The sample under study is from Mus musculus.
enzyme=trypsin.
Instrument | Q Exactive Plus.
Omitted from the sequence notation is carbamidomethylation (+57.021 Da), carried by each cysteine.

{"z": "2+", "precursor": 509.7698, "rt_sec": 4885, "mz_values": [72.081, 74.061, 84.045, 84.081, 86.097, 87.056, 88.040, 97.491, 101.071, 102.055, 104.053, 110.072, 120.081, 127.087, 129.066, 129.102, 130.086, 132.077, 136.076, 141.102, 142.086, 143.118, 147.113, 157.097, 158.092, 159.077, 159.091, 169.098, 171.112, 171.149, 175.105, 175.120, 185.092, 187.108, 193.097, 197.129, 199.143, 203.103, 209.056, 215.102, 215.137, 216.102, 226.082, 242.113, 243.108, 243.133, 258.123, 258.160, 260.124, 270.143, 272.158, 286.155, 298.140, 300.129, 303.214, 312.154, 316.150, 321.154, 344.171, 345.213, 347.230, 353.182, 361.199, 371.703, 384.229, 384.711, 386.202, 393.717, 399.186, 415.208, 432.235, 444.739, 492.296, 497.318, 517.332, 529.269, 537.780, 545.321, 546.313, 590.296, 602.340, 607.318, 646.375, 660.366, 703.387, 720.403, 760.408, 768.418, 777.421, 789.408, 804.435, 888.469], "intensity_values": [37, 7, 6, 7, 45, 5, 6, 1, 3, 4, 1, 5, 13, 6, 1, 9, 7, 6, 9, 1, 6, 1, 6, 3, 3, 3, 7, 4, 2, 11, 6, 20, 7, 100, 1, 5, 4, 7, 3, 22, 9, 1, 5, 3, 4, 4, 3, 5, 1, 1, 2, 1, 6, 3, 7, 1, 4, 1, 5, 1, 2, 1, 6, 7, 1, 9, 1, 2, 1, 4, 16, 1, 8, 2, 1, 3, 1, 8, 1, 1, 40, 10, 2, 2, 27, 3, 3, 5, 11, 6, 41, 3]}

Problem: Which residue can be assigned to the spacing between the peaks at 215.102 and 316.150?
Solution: The two peaks differ by 101.048; this matches threonine (T), residue mass 101.048.

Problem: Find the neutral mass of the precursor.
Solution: The calculation (m/z − 1.00728) × 2 returns 1017.525 Da.

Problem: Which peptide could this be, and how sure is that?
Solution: DVTTGIAWR [0.99]

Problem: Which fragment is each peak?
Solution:
187.108: a_2
86.097: imm(L/I)
804.435: y_7
602.340: y_5
72.081: imm(V)
703.387: y_6
215.102: b_2
175.120: y_1
432.235: y_3
545.321: y_4
185.092: internal TT-H2O
74.061: imm(T)
203.103: internal TT
159.091: imm(W)
88.040: a_1
298.140: b_3-H2O
361.199: y_2
344.171: y_2-NH3
316.150: b_3
415.208: y_3-NH3
242.113: internal TTG-H2O
158.092: y_1-NH3
258.123: internal AW
159.077: internal TG
171.112: internal GI
393.717: y_7-H2O 2+
272.158: internal TGI
143.118: internal GI-CO
399.186: b_4-H2O
260.124: internal TTG

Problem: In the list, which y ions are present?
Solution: y1, y2, y3, y4, y5, y6 and y7.

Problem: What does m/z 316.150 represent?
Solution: The annotation at m/z 316.150 is b_3, which stands for the first 3 residues (DVT), charge 1+.

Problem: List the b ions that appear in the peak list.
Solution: b2 and b3.

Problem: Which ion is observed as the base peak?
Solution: Ion a_2 is the peak at m/z 187.108: the first 2 residues (DV), charge 1+, minus CO.